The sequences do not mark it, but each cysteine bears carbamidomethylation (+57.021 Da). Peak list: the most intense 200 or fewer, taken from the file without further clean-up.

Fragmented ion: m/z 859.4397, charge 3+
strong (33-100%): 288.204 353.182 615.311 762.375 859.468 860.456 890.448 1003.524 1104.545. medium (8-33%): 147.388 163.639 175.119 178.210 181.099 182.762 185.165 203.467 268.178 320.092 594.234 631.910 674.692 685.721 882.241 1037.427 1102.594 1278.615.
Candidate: VLATSM[+15.9949]QQTQPTATVLQFPDDIR
Estimated confidence: very likely, 90%
Modified residues: oxidation on M6; Formula: C111H182N30O38S; Calculated mass: 2575.2952 Da; Error: +0.8 ppm; Cleavages seen: 7 of 22; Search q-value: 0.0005; Precursor neutral mass: 2575.297 Da; Residues whose order the peaks leave open: V1-Q10, P11-T14, L16-Q17, P19-D21
Fragment ions: y1 = 175.119; a2 = 185.165; y2 = 288.204; y5 = 615.311; y6 = 762.375; y8 = 1003.524; y9 = 1102.594; b10 = 1104.545

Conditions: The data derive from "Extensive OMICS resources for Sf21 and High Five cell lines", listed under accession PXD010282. The study covers Spodoptera frugiperda and Trichoplusia ni. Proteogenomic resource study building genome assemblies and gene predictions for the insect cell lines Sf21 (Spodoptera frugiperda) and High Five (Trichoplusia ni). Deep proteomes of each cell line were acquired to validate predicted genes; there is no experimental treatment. Conditions of this sample: strain: High Five; material: cells; extract: tryptic peptides, high pH reversed-phase prefractionated; method: MaxQuant Andromeda peak list, HCD FTMS. Digestion protease: trypsin. The peak lists were processed by MaxQuant, which moves fragments of known charge to their 1+ m/z.